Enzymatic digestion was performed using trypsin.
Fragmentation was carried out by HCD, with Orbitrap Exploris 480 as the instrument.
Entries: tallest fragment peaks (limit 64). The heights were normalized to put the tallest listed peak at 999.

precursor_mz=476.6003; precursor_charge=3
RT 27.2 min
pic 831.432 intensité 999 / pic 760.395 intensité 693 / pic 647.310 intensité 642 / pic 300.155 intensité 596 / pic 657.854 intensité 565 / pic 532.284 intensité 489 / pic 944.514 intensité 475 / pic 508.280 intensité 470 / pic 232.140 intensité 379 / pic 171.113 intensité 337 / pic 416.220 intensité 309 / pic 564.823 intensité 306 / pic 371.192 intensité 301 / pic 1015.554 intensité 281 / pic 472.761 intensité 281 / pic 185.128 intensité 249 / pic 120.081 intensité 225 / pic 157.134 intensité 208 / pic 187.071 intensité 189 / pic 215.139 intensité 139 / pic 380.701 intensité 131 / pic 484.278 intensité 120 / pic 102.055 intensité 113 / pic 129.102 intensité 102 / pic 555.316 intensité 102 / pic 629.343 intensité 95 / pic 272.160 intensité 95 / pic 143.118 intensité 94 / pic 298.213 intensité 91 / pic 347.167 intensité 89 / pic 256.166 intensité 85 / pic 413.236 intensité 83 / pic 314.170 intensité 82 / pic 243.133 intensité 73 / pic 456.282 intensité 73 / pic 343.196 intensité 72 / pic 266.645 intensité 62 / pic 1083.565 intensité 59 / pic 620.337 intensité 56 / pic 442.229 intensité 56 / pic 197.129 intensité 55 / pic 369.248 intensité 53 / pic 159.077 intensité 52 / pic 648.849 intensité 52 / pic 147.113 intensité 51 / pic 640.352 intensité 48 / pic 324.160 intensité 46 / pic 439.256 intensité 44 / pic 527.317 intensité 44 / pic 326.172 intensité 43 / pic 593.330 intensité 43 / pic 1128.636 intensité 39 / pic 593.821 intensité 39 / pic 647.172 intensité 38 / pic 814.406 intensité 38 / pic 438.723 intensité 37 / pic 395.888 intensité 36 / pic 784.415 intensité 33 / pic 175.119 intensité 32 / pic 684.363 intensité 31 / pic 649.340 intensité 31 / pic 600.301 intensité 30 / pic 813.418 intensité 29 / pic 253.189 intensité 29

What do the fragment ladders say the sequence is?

Precursor: m/z 476.6003; charge: 3+; neutral mass: 1426.779 Da.

From a start of water plus a proton (19.018), the y ions read from the C-terminal end:
y1 175.119: +156.101 = R
y2 232.140: +57.021 = G
y3 347.167: +115.027 = D
y5 532.284: +185.117 = possibly G + K
y6 647.310: +115.026 = D
y7 760.395: +113.085 = L/I
y8 831.432: +71.037 = A
y9 944.514: +113.082 = L/I
y10 1015.554: +71.040 = A
y11 1128.636: +113.082 = L/I
MH+ exceeds the last y ion by 299.15, corresponding to possibly L/I + W

b series, read from the N-terminus, beginning at a proton (1.007):
b2 171.113: +170.106 = possibly A + V, or G + L/I
b3 300.155: +129.042 = E
b4 413.236: +113.081 = L/I
b5 484.278: +71.042 = A

So far the sequence reads <170.106>ELALALD<185.117>DGR, with masses in place of the unread parts. Any L could be I.

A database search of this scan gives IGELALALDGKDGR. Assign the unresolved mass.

IG weighs 170.106, for the gap of 170.106.
GK weighs 185.116, for the gap of 185.117.
Calculated mass 1426.778 Da; observed 1426.779 Da.

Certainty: secure, 99%
Explained peaks: y1 = 175.119, y2 = 232.140, y3 = 347.167, y5 = 532.284, y5 2+ = 266.645, y6 = 647.310, y6 2+ = 324.160, y7 = 760.395, y7 2+ = 380.701, y8 = 831.432, y8 2+ = 416.220, y9 = 944.514, y9 2+ = 472.761, y10 = 1015.554, y10 2+ = 508.280, y11 = 1128.636, y11 2+ = 564.823, y12 2+ = 629.343, y13 2+ = 657.854, b2 = 171.113, b3 = 300.155, b4 = 413.236, b5 = 484.278, y8-H2O = 813.418, y8-NH3 = 814.406, y12-H2O 2+ = 620.337, y13-H2O 2+ = 648.849, y13-NH3 2+ = 649.340, a2 = 143.118, a3 = 272.160, a5 = 456.282, int LA-CO = 157.134, int GE-CO = 159.077, int LA = 185.128, int GE = 187.071, int EL-CO = 215.139, int EL = 243.133, int ALA = 256.166, int LAL = 298.213, int ELA = 314.170, int LALA = 369.248, int GELA = 371.192, E immonium = 102.055